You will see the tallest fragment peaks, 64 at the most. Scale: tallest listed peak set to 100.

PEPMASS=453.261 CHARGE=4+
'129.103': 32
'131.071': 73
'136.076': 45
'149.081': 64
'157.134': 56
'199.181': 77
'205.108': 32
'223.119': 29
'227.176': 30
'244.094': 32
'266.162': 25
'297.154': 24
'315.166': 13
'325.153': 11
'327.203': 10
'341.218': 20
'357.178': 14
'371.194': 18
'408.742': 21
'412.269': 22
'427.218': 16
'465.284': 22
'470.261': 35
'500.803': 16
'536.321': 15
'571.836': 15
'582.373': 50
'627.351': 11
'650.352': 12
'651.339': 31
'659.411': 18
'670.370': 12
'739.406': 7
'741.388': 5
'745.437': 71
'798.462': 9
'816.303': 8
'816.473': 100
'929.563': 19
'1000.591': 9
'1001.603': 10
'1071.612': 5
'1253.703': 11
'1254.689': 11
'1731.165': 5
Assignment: IINEPTAAAIAYGLHKK (near certain)
Calculated monoisotopic mass: 1809.0149 Da | Intensity explained: 64% | Protein: Heat shock 70 kDa protein (P11144) | Location: 184-200 | Neutral mass: 1809.015 Da
Fragment annotation:
ion	m/z
y1-H2O	129.103
Y immonium	136.076
a2	199.181
b2	227.176
internal-NE	244.094
internal-HK	266.162
internal-TAAA	315.166
internal-AAAI	327.203
b3	341.218
internal-INE	357.178
y7 2+	408.742
y3	412.269
y8 2+	465.284
b4	470.261
y9 2+	500.803
y10 2+	536.321
y11 2+	571.836
y5	582.373
b6-H2O	650.352
b6-NH3	651.339
b7	739.406
y6	745.437
y7	816.473
y8	929.563
y9	1000.591
y9 iso1	1001.603

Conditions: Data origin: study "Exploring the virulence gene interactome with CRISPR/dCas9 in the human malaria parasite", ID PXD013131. Sample species: Plasmodium falciparum 3D7. For digestion, trypsin was used. The instrument in this experiment was Q Exactive HF-X; ions were fragmented by HCD.